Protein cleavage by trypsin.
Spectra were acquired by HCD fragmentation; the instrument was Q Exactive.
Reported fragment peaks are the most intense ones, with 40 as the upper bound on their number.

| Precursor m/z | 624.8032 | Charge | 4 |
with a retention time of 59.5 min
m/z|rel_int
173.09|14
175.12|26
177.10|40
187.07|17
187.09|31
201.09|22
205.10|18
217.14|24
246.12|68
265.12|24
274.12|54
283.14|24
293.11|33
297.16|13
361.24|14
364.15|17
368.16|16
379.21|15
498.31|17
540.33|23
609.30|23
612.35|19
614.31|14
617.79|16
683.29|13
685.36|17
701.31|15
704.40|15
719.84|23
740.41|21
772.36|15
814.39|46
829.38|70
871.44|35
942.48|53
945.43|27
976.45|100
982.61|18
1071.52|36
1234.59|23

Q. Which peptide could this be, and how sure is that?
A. IKGEGEAEMLGFYEAMQNHTIK
Confidence in the match: 0.99
Could also be: n/a

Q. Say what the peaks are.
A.
361.24  y3+
364.15  YEA internal
368.16  GFY internal
498.31  y4+
612.35  y5+
614.31  b6+
617.79  y10++
685.36  b7+
719.84  y12++
740.41  y6+
814.39  b8+
871.44  y7+
942.48  y8+
945.43  b9+
1071.52  y9+
1234.59  y10+

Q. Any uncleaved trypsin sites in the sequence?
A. Yes: after K2 (1 in all).